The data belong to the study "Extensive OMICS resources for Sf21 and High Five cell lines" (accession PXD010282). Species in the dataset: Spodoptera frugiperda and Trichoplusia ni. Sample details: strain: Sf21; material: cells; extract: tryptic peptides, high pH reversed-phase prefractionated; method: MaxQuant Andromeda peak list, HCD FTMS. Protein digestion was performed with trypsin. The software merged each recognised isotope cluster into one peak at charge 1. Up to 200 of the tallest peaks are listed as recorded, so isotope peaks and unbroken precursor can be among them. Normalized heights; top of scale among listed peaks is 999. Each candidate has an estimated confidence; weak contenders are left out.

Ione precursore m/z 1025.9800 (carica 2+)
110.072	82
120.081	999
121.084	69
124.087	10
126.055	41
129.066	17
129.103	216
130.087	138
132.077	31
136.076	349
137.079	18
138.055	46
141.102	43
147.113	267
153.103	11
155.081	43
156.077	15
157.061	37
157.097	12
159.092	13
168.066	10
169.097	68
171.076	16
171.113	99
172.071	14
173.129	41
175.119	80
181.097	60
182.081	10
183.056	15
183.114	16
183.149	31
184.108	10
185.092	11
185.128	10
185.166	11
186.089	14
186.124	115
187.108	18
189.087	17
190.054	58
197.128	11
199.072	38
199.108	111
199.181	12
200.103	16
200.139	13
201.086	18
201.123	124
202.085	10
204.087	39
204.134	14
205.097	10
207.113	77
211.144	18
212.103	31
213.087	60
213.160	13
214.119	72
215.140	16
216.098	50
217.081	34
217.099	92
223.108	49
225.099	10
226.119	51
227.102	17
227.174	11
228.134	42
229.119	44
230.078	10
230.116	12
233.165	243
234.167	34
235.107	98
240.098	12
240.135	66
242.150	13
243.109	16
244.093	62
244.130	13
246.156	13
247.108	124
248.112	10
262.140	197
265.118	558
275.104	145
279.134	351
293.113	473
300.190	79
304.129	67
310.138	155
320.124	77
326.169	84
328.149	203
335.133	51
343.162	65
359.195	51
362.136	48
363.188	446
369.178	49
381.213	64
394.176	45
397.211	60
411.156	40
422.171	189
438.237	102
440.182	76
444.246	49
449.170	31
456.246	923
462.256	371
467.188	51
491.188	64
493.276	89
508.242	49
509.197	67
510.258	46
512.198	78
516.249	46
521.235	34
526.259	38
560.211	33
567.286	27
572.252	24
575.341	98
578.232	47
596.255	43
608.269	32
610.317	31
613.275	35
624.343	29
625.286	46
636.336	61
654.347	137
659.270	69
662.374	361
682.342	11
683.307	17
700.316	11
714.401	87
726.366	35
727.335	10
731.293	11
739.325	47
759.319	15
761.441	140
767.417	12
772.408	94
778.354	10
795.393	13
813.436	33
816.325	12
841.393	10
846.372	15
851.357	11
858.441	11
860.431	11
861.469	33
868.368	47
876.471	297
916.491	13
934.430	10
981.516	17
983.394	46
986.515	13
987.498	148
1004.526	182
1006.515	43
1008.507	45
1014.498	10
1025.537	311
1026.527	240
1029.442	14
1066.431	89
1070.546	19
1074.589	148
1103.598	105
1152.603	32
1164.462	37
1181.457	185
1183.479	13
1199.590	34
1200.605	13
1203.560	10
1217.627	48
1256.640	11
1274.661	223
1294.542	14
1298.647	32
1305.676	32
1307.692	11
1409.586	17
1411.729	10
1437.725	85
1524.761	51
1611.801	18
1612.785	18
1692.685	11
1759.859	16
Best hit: EYFSSYGNVQN[Deamidated]VSIVTDK
Estimated confidence: 0.99
Monoisotopic mass: 2049.9531 Da
Explained intensity: 50%
Cleavages seen: 16 of 17
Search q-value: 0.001
Precursor neutral mass: 2049.945 Da
Residues the ladder does not order: E1-Y2
Fragment annotation:
120.08,immonium F
265.12,a2+
293.11,b2+
363.19,y3+
462.26,y4+
662.37,y6+
136.08,immonium Y
876.47,y8+
147.11,y1+
1274.66,y12+
129.10,y1-H2O+
262.14,y2+
422.17,b3-H2O+
1004.53,y9+
987.50,y9-NH3+
275.10,b2-H2O+
761.44,y7+
130.09,y1-NH3+
201.12,SI internal
186.12,NV-CO internal
1103.60,y10+
575.34,y5+
235.11,FS internal
217.10,FS-H2O internal
1437.73,y13+
300.19,VSI internal
207.11,FS-CO internal
440.18,b3+
214.12,NV internal
121.08,immonium F isotope
169.10,VS-H2O internal
343.16,VQN[Deamidated] internal
244.09,QN[Deamidated] internal
335.13,YGN internal
1524.76,y14+
216.10,QN[Deamidated]-CO internal
444.25,y4-H2O+
1217.63,y11+
228.13,VQ internal
173.13,SI-CO internal
199.07,TD-H2O internal
217.08,TD internal
1611.80,y15+
137.08,immonium Y isotope
187.11,VS internal
189.09,TD-CO internal
183.11,SI-H2O internal
172.07,GN internal
200.14,VQ-CO internal
244.13,y2-H2O+
986.52,y9-H2O+
213.16,IV internal
816.33,b7-H2O+
1256.64,y12-H2O+
185.17,IV-CO internal